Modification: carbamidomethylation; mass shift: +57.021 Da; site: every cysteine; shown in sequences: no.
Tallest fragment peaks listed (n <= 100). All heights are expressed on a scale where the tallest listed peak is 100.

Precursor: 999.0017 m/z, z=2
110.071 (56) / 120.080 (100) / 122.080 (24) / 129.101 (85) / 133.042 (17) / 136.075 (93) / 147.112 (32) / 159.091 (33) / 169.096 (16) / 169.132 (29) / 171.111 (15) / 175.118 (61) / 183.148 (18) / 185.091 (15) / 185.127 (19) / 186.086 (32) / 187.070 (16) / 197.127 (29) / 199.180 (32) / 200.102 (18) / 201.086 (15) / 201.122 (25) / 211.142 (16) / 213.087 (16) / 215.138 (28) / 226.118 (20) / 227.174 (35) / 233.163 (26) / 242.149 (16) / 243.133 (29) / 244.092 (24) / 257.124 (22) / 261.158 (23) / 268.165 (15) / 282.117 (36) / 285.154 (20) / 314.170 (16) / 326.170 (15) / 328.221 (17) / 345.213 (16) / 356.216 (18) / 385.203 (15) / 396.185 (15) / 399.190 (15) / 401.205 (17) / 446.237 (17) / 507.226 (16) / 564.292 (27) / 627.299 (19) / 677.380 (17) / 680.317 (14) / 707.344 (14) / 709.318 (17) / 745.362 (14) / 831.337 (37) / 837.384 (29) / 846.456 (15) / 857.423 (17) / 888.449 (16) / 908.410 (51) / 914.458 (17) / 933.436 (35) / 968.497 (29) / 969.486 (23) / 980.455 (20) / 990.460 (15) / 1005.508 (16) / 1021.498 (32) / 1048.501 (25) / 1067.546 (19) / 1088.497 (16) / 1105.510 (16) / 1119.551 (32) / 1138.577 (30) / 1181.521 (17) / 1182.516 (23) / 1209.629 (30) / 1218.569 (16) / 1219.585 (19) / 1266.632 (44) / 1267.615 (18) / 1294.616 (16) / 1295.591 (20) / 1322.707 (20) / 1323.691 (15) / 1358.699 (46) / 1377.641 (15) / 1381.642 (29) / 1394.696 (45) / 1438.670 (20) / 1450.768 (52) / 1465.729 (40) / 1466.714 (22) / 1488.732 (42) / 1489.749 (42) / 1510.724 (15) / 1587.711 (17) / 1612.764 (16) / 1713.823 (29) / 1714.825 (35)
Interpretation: ELAAFAQFASDLDDVTRK
How sure: 0.99
Lower-ranked matches: none found
PTMs: none
Elemental formula: C88H137N23O30
Theoretical neutral mass: 1995.9902 Da
Intensity explained: 19%
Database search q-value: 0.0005
Residues whose order the peaks leave open: E1-L2, A9-D11, L12-R17
Interpreted peaks: 120.08: immonium F | 129.10: y1-H2O | 147.11: y1 | 215.14: a2 | 243.13: b2 | 314.17: b3 | 385.20: b4 | 846.46: y7 | 1119.55: y10 | 1266.63: y11 | 1377.64: y12-NH3 | 1394.70: y12 | 1465.73: y13

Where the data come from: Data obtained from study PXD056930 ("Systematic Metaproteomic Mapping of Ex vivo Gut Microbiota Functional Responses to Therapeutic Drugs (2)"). Ex vivo fecal microbiota cultured with drugs; proteins trypsin-digested; label-free nanoLC-MS/MS on C18 tip column, 1 h gradient, Orbitrap Exploris 480, DDA top-15 HCD. The sample: organism: human gut metagenome; material: feces (ex vivo cultured gut microbiota). Protein digestion was performed with trypsin. The spectra come from Orbitrap Exploris 480, and fragmentation was by HCD.